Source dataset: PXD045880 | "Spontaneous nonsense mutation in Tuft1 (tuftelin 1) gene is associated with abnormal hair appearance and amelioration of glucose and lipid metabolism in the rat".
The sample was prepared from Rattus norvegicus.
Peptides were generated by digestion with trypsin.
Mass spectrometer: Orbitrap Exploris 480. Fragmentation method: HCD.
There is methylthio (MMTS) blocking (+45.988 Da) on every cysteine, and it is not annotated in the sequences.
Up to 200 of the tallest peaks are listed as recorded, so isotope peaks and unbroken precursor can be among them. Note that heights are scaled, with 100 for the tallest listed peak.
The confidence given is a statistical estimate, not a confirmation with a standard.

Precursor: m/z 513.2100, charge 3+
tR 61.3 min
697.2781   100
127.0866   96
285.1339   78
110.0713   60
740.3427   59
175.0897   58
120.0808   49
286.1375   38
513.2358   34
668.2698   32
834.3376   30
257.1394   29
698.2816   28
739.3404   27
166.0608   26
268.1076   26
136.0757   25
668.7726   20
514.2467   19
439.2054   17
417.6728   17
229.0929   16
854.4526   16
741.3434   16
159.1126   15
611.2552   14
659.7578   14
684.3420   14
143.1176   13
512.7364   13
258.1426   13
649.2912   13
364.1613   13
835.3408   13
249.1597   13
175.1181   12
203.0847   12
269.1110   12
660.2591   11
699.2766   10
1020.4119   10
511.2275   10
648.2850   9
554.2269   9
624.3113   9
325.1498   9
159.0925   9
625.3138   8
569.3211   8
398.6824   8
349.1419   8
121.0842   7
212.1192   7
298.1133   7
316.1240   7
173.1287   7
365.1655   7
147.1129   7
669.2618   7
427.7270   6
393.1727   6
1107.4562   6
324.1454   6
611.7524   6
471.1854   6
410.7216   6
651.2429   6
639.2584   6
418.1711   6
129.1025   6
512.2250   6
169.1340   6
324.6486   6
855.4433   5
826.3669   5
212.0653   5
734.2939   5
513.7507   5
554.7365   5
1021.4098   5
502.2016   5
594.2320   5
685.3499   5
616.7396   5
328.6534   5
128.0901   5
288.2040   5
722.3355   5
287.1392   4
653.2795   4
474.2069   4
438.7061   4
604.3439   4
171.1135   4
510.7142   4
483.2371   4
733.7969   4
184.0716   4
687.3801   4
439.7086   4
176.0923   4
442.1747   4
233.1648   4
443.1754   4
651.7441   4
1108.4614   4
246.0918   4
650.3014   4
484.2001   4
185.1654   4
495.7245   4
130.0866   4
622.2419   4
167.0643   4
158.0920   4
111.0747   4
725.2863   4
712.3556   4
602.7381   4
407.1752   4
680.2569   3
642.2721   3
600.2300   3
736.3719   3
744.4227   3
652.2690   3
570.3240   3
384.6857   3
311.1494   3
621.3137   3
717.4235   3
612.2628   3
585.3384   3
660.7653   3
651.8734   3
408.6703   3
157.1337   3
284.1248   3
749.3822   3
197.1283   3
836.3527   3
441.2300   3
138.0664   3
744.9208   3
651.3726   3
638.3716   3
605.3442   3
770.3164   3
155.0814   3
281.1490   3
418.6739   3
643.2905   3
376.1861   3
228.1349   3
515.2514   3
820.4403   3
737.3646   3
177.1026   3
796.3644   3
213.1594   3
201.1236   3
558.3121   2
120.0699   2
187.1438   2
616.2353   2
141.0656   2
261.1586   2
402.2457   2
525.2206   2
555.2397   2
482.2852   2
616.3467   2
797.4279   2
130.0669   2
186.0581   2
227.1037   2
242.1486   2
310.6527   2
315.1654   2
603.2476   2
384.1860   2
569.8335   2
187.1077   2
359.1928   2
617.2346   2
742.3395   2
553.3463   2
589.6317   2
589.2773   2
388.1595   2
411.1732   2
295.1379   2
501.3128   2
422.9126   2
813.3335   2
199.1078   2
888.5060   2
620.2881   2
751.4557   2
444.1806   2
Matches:
  AMNNSWHPECFR [very high, 99%]
Modified residues: only the fixed ones
Theoretical neutral mass: 1536.6061 Da
Backbone bonds with an ion: 10 of 11
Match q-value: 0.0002
Observed mass: 1536.608 Da
Peaks accounted for: y5 = 697.2781, immonium H = 110.0713, a2 = 175.0897, immonium F = 120.0808, y10^2+ = 668.2698, y6 = 834.3376, y5 isotope = 698.2816, y10^2+ isotope = 668.7726, y6^2+ = 417.6728, y9^2+ = 611.2552, y10-17^2+ = 659.7578, internal-HPE = 364.1613, y6 isotope = 835.3408, y1 = 175.1181, b2 = 203.0847, y10-17^2+ isotope = 660.2591, y7 = 1020.4119, y8^2+ = 554.2269, immonium W = 159.0925, y5^2+ = 349.1419, immonium F isotope = 121.0842, internal-NNS-18 = 298.1133, internal-NNS = 316.1240, internal-HPE isotope = 365.1655, y8 = 1107.4562, y9^2+ isotope = 611.7524, y3 = 471.1854, y6^2+ isotope = 418.1711, y11^2+ isotope = 734.2939, y7 isotope = 1021.4098, y7-17^2+ = 502.2016, y7^2+ = 510.7142, y11^2+ = 733.7969, a2 isotope = 176.0923, y8 isotope = 1108.4614, y1-17 = 158.0920, immonium H isotope = 111.0747, y11-17^2+ = 725.2863, y9-17^2+ = 602.7381, y5-17 = 680.2569, y4 = 600.2300, y10-17^2+ 2nd isotope = 660.7653, y6-18^2+ = 408.6703, y6^2+ 2nd isotope = 418.6739, b9-18^2+ = 525.2206, internal-NSW = 388.1595